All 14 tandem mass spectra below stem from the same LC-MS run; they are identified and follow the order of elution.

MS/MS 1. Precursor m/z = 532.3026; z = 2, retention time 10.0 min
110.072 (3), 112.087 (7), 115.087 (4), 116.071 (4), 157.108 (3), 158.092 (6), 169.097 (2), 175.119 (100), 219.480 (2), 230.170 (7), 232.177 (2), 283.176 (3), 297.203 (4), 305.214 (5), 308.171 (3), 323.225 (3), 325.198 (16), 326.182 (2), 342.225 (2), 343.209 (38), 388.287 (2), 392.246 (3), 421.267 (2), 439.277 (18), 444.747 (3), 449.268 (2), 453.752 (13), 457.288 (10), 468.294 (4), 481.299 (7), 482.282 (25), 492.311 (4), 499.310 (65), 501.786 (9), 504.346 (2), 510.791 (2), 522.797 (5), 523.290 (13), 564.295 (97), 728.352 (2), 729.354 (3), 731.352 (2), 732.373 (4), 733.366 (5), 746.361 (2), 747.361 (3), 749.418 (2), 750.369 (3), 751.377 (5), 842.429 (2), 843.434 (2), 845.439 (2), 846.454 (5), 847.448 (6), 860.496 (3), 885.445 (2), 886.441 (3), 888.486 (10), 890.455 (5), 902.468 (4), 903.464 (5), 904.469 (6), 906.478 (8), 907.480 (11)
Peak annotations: 112.087 -> immonium R-17, 157.108 -> y1-18, 158.092 -> y1-17, 169.097 -> PA internal, 175.119 -> y1, 305.214 -> intact tag, 325.198 -> PAR internal, 392.246 -> b1, 444.747 -> b6^2+, 449.268 -> b2, 481.299 -> y4-18, 482.282 -> y4-17, 499.310 -> y4, 522.797 -> parent-18^2+, 523.290 -> parent-17^2+, 564.295 -> b3, 860.496 -> a6, 888.486 -> b6
Putative IDs:
- [TMTpro]-SGDPARR with an M+1 precursor (very likely)
Share of listed intensity explained: 61%
Bonds covered: 4 of 6
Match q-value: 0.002

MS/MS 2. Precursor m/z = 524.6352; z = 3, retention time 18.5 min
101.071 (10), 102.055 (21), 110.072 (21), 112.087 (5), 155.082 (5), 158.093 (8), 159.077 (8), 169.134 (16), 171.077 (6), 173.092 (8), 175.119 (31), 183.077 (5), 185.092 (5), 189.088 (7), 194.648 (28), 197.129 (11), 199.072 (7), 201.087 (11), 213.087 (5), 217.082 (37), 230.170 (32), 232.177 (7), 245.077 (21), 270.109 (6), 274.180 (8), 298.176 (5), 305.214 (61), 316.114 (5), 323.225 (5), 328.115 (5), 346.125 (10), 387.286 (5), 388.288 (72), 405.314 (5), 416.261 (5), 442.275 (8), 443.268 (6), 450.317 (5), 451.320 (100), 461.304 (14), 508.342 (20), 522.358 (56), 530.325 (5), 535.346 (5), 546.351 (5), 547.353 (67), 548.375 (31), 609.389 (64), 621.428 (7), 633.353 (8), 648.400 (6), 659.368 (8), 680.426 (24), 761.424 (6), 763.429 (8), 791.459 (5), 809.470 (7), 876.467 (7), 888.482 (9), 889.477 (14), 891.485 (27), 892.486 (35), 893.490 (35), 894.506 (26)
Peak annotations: 102.055 -> immonium E, 274.180 -> b2^2+, 305.214 -> intact tag, 316.114 -> DEA internal, 328.115 -> TDE-18 internal, 346.125 -> TDE internal, 451.320 -> y1, 522.358 -> y2, 530.325 -> b2-17, 547.353 -> b2, 609.389 -> y3, 648.400 -> b3, 680.426 -> y4, 763.429 -> b4, 791.459 -> y5-18, 809.470 -> y5
Putative IDs:
- NK[TMTpro]TDEASAK[TMTpro] (near certain)
Share of listed intensity explained: 40%
Bonds covered: 7 of 8
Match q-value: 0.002

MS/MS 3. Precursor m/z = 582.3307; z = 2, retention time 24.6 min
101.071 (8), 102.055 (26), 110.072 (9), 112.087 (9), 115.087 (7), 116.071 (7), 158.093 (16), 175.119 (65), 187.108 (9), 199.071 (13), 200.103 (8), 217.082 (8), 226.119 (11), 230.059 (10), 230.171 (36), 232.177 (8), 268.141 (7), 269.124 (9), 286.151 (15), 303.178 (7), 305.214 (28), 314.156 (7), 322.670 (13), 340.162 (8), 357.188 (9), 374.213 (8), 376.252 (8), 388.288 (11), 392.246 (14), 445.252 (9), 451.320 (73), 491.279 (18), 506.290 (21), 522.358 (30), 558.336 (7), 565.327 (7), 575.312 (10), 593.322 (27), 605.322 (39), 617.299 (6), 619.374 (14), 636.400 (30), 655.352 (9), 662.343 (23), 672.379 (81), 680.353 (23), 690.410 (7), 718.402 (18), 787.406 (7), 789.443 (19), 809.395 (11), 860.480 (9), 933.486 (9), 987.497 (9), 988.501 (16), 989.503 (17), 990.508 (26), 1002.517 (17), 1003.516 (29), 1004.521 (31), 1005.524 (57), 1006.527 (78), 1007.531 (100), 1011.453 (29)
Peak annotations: 101.071 -> immonium Q, 112.087 -> immonium R-17, 158.093 -> y1-17, 175.119 -> y1, 286.151 -> y2-17, 303.178 -> y2, 305.214 -> intact tag, 357.188 -> y3-17, 374.213 -> y3, 376.252 -> b1, 445.252 -> y4, 491.279 -> b2, 558.336 -> y5, 605.322 -> b3, 655.352 -> y6-17, 672.379 -> y6, 690.410 -> a4, 718.402 -> b4, 787.406 -> y7, 789.443 -> b5, 860.480 -> b6
Putative IDs:
- [TMTpro]-ADNLAAQR with an M+1 precursor (near certain)
Share of listed intensity explained: 30%
Bonds covered: 7 of 7
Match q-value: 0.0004

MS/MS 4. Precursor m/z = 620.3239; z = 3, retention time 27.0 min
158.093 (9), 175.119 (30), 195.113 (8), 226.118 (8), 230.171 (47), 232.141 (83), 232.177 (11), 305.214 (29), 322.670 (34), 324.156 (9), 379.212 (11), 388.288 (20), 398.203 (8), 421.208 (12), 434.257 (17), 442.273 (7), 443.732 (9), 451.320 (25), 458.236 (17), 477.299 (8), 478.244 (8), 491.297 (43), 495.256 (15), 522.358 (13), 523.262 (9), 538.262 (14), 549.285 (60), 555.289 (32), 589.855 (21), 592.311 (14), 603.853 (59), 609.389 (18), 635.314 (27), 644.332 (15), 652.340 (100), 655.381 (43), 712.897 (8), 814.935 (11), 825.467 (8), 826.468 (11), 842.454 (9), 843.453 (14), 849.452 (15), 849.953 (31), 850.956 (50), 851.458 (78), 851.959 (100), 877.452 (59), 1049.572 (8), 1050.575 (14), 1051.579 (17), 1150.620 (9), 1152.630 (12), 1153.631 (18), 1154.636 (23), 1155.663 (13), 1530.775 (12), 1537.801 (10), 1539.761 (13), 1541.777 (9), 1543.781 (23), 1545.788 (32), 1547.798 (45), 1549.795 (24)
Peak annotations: 305.214 -> intact tag, 322.670 -> b3^2+, 379.212 -> b4^2+, 442.273 -> b1, 443.732 -> b5^2+, 451.320 -> y1, 478.244 -> b6-18^2+, 522.358 -> y2, 609.389 -> y3, 644.332 -> b3, 1150.620 -> y8-64
Putative IDs:
- [TMTpro]-HSDLESEM[Oxidation]SAK[TMTpro] with an M+1 precursor (very likely)
Share of listed intensity explained: 11%
Bonds covered: 7 of 10
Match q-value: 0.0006

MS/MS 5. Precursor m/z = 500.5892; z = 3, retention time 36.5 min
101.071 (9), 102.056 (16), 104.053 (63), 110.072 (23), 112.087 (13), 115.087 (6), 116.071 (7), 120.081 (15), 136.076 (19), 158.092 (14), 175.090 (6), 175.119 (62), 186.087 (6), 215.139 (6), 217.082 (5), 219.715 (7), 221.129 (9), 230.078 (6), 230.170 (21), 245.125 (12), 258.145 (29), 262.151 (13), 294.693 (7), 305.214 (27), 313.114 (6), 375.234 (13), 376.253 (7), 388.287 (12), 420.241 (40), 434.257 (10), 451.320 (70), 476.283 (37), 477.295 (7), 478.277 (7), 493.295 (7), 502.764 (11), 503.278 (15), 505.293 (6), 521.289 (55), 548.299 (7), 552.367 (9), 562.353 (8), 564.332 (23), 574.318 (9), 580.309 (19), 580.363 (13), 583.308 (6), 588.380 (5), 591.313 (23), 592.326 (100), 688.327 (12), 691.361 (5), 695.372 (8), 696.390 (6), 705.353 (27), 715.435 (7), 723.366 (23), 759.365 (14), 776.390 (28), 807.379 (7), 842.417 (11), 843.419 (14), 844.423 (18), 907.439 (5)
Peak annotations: 104.053 -> immonium M, 112.087 -> immonium R-17, 158.092 -> y1-17, 175.119 -> y1, 186.087 -> AN internal, 215.139 -> TL internal, 217.082 -> DT internal, 230.078 -> ND internal, 245.125 -> y2-17, 262.151 -> y2, 305.214 -> intact tag, 375.234 -> y3, 420.241 -> b1, 476.283 -> y4, 493.295 -> a2, 503.278 -> b2-18, 521.289 -> b2, 564.332 -> a3, 574.318 -> b3-18, 591.313 -> y5, 592.326 -> b3, 688.327 -> y6-17, 695.372 -> a4, 705.353 -> y6, 723.366 -> b4, 759.365 -> y7-17, 776.390 -> y7, 907.439 -> y8
Putative IDs:
- [TMTpro]-DTAMANDTLSR with an M+1 precursor (near certain)
Share of listed intensity explained: 60%
Bonds covered: 10 of 10
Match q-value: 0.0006

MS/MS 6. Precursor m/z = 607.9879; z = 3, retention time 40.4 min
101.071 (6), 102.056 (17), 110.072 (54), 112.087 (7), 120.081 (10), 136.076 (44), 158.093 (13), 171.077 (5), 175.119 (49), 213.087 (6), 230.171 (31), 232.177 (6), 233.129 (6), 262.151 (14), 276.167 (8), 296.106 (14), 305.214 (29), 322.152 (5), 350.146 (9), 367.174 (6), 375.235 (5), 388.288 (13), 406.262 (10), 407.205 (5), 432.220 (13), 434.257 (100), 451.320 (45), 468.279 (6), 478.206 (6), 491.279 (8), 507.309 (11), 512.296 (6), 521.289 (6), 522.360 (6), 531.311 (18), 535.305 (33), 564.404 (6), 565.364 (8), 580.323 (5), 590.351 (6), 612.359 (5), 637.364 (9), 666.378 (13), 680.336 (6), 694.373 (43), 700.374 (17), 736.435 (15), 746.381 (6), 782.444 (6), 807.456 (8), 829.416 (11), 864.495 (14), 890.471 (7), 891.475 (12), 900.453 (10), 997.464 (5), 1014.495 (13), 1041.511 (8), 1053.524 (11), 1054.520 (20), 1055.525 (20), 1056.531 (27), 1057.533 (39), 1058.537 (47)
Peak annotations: 102.056 -> immonium E, 110.072 -> immonium H, 112.087 -> immonium R-17, 136.076 -> immonium Y, 158.093 -> y1-17, 175.119 -> y1, 276.167 -> y2, 305.214 -> intact tag, 375.235 -> y3, 406.262 -> a1, 434.257 -> b1, 512.296 -> y4, 531.311 -> b2, 666.378 -> a3, 694.373 -> b3, 700.374 -> y6, 807.456 -> b4, 829.416 -> y7, 900.453 -> y8, 997.464 -> y9-17, 1014.495 -> y9
Putative IDs:
- [TMTpro]-EPYLNAESTHVTR with an M+1 precursor (near certain)
Share of listed intensity explained: 47%
Bonds covered: 11 of 12
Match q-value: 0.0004

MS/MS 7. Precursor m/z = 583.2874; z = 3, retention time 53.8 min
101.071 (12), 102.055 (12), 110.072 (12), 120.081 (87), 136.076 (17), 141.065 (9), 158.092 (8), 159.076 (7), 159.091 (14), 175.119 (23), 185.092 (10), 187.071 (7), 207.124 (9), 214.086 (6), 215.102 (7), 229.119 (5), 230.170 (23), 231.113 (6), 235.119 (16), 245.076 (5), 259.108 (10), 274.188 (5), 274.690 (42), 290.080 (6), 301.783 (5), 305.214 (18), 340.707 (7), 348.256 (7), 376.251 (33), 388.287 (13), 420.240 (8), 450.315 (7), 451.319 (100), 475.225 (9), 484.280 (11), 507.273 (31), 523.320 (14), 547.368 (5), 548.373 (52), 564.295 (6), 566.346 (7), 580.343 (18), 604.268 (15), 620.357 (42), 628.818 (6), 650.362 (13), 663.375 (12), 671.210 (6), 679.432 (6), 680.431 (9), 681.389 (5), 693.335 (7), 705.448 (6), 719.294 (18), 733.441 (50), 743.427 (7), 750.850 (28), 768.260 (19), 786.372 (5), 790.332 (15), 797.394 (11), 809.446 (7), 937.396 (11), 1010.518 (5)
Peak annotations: 101.071 -> immonium Q, 102.055 -> immonium E, 120.081 -> immonium F, 158.092 -> y1-17, 175.119 -> y1, 305.214 -> intact tag, 348.256 -> a1, 376.251 -> b1, 475.225 -> y4, 523.320 -> b2, 580.343 -> b3, 604.268 -> y5, 663.375 -> b4-18, 681.389 -> b4, 719.294 -> y6, 790.332 -> y7, 809.446 -> b5, 937.396 -> y8, 1010.518 -> b7-17
Putative IDs:
- [TMTpro]-AFGTQFADENGER with an M+2 precursor (near certain)
Share of listed intensity explained: 32%
Bonds covered: 10 of 12
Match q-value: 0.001

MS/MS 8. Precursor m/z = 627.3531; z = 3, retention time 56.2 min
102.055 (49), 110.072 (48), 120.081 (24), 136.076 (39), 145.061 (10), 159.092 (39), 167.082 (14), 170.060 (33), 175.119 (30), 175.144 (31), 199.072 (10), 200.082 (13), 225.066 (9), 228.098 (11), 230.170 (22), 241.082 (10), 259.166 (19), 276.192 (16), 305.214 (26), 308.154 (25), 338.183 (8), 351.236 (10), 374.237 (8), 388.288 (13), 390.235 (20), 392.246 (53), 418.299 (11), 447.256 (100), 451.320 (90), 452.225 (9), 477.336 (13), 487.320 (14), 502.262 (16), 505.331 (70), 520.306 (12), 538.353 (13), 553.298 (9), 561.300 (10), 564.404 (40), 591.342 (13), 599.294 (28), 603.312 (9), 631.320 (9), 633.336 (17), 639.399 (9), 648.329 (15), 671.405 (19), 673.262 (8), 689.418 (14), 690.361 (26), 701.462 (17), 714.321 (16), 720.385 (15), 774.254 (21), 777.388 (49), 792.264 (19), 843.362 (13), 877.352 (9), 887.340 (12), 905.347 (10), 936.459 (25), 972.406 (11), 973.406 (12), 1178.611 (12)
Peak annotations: 102.055 -> immonium E, 110.072 -> immonium H, 305.214 -> intact tag, 351.236 -> y3^2+, 392.246 -> b1, 451.320 -> y1, 520.306 -> b2, 564.404 -> y2, 591.342 -> b3, 701.462 -> y3, 720.385 -> b4, 936.459 -> b6
Putative IDs:
- [TMTpro]-SQAESEIEHLK[TMTpro] with an M+1 precursor (near certain)
Share of listed intensity explained: 28%
Bonds covered: 8 of 10
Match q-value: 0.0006

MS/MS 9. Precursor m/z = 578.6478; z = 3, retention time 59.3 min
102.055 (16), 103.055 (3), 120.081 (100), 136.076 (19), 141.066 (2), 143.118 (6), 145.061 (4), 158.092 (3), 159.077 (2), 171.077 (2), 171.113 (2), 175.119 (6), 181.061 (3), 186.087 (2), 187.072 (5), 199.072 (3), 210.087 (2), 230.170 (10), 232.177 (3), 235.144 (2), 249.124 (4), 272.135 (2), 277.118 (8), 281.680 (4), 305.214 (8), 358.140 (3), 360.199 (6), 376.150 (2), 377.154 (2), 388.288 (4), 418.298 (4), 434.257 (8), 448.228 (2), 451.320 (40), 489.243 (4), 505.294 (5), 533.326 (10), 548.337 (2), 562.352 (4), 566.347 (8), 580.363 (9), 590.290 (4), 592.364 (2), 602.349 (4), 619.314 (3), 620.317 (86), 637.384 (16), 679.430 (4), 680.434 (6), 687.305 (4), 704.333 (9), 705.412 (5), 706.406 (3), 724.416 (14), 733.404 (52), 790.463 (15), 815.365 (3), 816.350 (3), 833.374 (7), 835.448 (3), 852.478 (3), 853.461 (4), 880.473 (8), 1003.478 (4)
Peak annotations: 102.055 -> immonium E, 120.081 -> immonium F, 145.061 -> SG internal, 159.077 -> AD-28 internal, 187.072 -> AD internal, 249.124 -> FE-28 internal, 277.118 -> FE internal, 281.680 -> y2-18^2+, 305.214 -> intact tag, 434.257 -> b1, 451.320 -> y1, 505.294 -> b2, 562.352 -> y2-18, 580.363 -> y2, 620.317 -> b3, 637.384 -> y3, 705.412 -> a4, 706.406 -> y4-18, 724.416 -> y4, 733.404 -> b4, 835.448 -> y5-18, 852.478 -> a5, 853.461 -> y5, 880.473 -> b5
Putative IDs:
- [TMTpro]-EADIFESGEK[TMTpro] with an M+1 precursor (near certain)
Share of listed intensity explained: 69%
Bonds covered: 9 of 9
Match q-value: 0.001

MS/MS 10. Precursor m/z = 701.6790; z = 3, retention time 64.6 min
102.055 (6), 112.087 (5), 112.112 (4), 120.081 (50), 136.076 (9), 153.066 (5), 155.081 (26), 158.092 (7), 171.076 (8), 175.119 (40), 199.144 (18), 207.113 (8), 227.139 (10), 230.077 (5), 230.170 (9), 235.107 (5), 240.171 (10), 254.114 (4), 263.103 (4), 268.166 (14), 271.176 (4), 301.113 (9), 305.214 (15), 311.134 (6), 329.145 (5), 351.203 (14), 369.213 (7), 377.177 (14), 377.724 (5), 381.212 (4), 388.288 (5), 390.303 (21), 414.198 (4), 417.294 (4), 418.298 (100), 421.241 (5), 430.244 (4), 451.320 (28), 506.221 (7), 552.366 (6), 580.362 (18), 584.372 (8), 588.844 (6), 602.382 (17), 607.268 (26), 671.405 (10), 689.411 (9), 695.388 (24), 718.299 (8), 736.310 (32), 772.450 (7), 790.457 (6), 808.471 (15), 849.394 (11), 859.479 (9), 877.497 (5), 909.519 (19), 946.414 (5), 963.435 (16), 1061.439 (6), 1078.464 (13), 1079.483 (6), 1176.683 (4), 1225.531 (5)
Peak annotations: 102.055 -> immonium E, 112.087 -> immonium R-17, 120.081 -> immonium F, 158.092 -> y1-17, 175.119 -> y1, 207.113 -> SF-28 internal, 230.077 -> DN internal, 235.107 -> SF internal, 263.103 -> FD internal, 305.214 -> intact tag, 377.177 -> y3, 390.303 -> a1, 418.298 -> b1, 506.221 -> y4, 584.372 -> b3-18, 602.382 -> b3, 607.268 -> y5, 671.405 -> b4-18, 689.411 -> b4, 718.299 -> y6-18, 736.310 -> y6, 772.450 -> b5-18, 790.457 -> b5, 849.394 -> y7, 859.479 -> b6-18, 877.497 -> b6, 946.414 -> y8-17, 963.435 -> y8, 1061.439 -> y9-17, 1078.464 -> y9, 1225.531 -> y10
Putative IDs:
- [TMTpro]-IPSSTSFDNLETESDR with an M+1 precursor (near certain)
Share of listed intensity explained: 60%
Bonds covered: 13 of 15
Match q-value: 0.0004

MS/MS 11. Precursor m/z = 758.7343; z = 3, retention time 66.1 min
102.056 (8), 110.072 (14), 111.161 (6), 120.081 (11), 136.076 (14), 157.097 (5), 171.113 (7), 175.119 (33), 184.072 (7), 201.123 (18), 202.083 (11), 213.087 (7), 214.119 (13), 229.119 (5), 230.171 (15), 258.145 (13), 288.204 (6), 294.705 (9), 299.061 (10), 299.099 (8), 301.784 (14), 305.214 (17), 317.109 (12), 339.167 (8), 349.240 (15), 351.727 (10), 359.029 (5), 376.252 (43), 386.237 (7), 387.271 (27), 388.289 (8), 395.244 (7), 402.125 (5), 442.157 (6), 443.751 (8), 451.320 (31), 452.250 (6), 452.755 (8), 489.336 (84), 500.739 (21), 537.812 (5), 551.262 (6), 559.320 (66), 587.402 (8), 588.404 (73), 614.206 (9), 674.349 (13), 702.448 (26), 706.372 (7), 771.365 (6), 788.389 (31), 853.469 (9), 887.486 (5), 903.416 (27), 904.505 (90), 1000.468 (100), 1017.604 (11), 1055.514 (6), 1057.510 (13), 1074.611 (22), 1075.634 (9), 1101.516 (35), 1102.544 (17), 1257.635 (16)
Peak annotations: 157.097 -> GV internal, 171.113 -> LG internal, 175.119 -> y1, 184.072 -> NS-18 internal, 201.123 -> VT internal, 202.083 -> NS internal, 213.087 -> PN[Deamidated] internal, 214.119 -> VN internal, 229.119 -> DL internal, 258.145 -> GVT internal, 288.204 -> y2, 299.099 -> NSD-18 internal, 305.214 -> intact tag, 317.109 -> NSD internal, 376.252 -> b1, 387.271 -> y3, 402.125 -> N[Deamidated]NDG internal, 442.157 -> PN[Deamidated]ND internal, 489.336 -> b2, 500.739 -> y9^2+, 551.262 -> y10^2+, 559.320 -> y5, 588.404 -> b3, 614.206 -> PN[Deamidated]NDGD internal, 674.349 -> y6, 702.448 -> b4, 771.365 -> y7-17, 788.389 -> y7, 887.486 -> b6-17, 903.416 -> y8, 904.505 -> b6, 1000.468 -> y9, 1074.611 -> b8, 1101.516 -> y10
Putative IDs:
- [TMTpro]-AIVNSDLGVTPN[Deamidated]NDGDVIR (near certain)
Share of listed intensity explained: 73%
Bonds covered: 15 of 18
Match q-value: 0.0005

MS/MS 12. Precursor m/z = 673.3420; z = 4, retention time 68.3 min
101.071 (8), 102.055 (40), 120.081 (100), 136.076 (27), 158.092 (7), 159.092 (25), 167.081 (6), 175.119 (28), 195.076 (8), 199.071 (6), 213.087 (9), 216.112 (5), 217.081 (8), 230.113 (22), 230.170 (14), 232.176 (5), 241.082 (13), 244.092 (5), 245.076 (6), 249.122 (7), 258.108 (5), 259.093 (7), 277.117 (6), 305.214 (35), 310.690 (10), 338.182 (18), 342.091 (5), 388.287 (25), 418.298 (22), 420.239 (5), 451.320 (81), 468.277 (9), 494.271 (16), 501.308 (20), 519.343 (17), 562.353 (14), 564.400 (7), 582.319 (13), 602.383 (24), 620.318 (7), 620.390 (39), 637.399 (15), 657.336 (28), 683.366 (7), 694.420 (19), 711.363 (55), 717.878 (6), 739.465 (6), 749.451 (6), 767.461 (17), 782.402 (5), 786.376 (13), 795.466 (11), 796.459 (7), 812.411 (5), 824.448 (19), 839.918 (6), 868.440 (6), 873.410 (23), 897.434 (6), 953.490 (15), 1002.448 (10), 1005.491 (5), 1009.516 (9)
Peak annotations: 102.055 -> immonium E, 120.081 -> immonium F, 136.076 -> immonium Y, 158.092 -> y1-17, 175.119 -> y1, 305.214 -> intact tag, 418.298 -> b1, 494.271 -> y4, 519.343 -> b2, 602.383 -> b3-18, 620.390 -> b3, 657.336 -> y5, 717.878 -> y9^2+, 739.465 -> a4, 749.451 -> b4-18, 767.461 -> b4, 782.402 -> y10^2+, 786.376 -> y6, 839.918 -> y11^2+, 873.410 -> y7, 897.434 -> y12^2+, 1002.448 -> y8
Putative IDs:
- [TMTpro]-LTTFEDDEK[TMTpro]ESEYGYVR with an M+1 precursor (near certain)
Share of listed intensity explained: 46%
Bonds covered: 14 of 16
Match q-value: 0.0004

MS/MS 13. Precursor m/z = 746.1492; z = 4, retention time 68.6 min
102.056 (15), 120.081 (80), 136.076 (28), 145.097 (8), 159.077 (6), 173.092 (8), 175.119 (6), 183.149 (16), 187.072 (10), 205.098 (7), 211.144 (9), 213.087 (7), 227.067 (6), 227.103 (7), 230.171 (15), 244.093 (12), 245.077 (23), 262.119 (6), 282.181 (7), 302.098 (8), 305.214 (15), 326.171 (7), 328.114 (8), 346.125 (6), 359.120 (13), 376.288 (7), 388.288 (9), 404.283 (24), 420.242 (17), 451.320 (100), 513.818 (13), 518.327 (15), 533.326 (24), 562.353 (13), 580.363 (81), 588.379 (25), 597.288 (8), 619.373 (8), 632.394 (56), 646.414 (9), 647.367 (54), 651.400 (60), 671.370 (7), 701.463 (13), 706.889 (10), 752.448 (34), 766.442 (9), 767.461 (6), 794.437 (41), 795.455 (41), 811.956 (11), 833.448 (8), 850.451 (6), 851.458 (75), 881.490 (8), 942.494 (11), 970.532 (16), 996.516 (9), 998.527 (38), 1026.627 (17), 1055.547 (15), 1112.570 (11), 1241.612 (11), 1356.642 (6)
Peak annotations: 102.056 -> immonium E, 136.076 -> immonium Y, 282.181 -> PLA internal, 305.214 -> intact tag, 326.171 -> PEV internal, 420.242 -> b1, 451.320 -> y1, 513.818 -> y6^2+, 533.326 -> b2, 588.379 -> y2, 597.288 -> PLAGEE internal, 632.394 -> b3, 671.370 -> y9^2+, 701.463 -> y3, 706.889 -> y10^2+, 767.461 -> a4, 795.455 -> b4, 811.956 -> y12^2+, 942.494 -> b5, 1026.627 -> y6
Putative IDs:
- [TMTpro]-DIVYM[Oxidation]QSAEPLAGEEPEVLHK[TMTpro] with an M+2 precursor (near certain)
Share of listed intensity explained: 34%
Bonds covered: 12 of 20
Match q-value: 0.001

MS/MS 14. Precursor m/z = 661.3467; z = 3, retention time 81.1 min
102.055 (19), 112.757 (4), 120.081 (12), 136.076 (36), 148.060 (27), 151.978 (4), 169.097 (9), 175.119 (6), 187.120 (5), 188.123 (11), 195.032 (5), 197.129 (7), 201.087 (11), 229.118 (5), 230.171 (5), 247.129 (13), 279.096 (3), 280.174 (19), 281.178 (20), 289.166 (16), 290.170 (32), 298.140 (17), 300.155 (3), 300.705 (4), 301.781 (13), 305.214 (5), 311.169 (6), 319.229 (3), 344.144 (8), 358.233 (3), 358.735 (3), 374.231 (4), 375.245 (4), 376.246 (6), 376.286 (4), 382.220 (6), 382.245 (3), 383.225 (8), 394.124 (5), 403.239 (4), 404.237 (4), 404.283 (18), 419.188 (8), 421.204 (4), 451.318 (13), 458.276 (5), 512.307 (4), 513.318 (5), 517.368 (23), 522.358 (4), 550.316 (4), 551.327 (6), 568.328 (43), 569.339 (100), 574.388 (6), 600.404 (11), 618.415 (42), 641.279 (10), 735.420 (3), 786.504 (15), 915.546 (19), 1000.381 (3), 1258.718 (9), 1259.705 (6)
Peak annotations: 102.055 -> immonium E, 136.076 -> immonium Y, 148.060 -> y1, 229.118 -> y2-18, 247.129 -> y2, 298.140 -> PAE internal, 300.155 -> AEV internal, 305.214 -> intact tag, 344.144 -> IDD internal, 376.286 -> a1, 394.124 -> DDY internal, 404.283 -> b1, 517.368 -> b2, 600.404 -> b3-18, 618.415 -> b3, 641.279 -> PAEIDD internal, 786.504 -> b5, 915.546 -> b6
Putative IDs:
- [TMTpro]-VLTPAEIDDYLAEVE with an M+1 precursor (near certain)
Share of listed intensity explained: 38%
Bonds covered: 7 of 14
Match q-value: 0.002

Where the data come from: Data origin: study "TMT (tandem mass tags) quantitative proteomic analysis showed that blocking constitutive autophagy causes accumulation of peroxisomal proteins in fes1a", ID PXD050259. Taxon: Arabidopsis thaliana. Experimental condition: material: seedlings; medium: MS solid medium. Proteins were cut into peptides with trypsin. The instrument was Q Exactive HF, and the fragmentation method was HCD.